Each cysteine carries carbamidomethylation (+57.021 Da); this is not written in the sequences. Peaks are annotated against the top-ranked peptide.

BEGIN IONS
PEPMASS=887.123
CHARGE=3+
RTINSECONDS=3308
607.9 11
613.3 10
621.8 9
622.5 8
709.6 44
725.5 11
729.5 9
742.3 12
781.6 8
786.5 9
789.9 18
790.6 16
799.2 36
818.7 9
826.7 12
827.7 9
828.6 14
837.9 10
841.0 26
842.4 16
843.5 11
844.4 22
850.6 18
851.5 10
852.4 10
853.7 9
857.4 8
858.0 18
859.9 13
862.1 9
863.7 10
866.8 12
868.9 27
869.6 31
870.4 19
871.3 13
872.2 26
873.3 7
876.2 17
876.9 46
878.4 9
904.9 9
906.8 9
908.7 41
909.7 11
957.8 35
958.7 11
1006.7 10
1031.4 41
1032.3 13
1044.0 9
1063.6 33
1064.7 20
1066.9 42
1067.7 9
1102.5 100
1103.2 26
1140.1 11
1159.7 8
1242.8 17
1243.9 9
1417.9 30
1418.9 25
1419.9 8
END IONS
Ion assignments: 1006.7 (y8), 1063.6 (y9 +G), 1417.9 (y13), 709.6 (y13++), 844.4 (y15++ +RL), 957.8 (y17++ +VQ), 1031.4 (y18++ +F), 1066.9 (y19++ +A), 1102.5 (y20++ +A), 1242.8 (b12), 799.2 (b16++), 1159.7 (y10-NH3), 828.6 (b9-NH3), 1064.7 (y9 isotope), 1243.9 (b12 isotope), 1418.9 (y13 isotope)
Leading candidate: GNDGIAAFVQRLPGSIGYVEYAYAK - 90%
Calculated mass: 2658.3442 Da | Observed mass: 2658.347 Da

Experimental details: Digestion of the proteins employed trypsin. These are CID spectra acquired on LTQ Orbitrap Elite. Low-resolution MS/MS; allow 0.5 m/z on fragment masses.